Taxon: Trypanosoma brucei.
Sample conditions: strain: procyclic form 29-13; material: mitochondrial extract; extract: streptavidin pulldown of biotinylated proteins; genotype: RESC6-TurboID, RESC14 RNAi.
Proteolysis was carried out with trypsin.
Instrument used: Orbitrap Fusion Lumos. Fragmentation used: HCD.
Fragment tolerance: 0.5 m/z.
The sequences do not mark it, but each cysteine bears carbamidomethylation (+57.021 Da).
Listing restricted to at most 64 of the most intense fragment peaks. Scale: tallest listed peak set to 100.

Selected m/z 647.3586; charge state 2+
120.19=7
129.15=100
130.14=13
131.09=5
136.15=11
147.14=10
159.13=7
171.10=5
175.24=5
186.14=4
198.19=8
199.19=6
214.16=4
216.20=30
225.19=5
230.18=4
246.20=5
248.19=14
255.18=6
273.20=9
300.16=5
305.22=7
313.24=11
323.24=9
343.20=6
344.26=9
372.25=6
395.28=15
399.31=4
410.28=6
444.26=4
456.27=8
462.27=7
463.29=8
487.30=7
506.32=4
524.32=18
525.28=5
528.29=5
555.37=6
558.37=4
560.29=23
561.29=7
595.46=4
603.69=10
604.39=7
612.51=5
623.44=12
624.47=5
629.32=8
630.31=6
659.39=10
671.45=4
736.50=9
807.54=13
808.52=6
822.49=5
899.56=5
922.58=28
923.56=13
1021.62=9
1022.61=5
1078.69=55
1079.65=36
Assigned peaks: y1 147.14; y2 248.19; y3 395.28; y4 524.32; y5 623.44; y6 736.50; y7 807.54; y8 922.58; y9 1021.62; y10 1078.69; b2 216.20; b3 273.20; b4 372.25; b5 487.30; b6 558.37; b7 671.45; b9 899.56; y1-H2O 129.15; y2-H2O 230.18; y4-H2O 506.32; b2-H2O 198.19; b3-H2O 255.18; a4 344.26; imm F 120.19; y4 iso1 525.28; y5 iso1 624.47; y7 iso1 808.52; y8 iso1 923.56; y9 iso1 1022.61; y10 iso1 1079.65
Likeliest peptide: SKGVDALVEFTK (confidence 99%)
Modifications: none; Formula: C58H96N14O19; Neutral mass: 1292.703 Da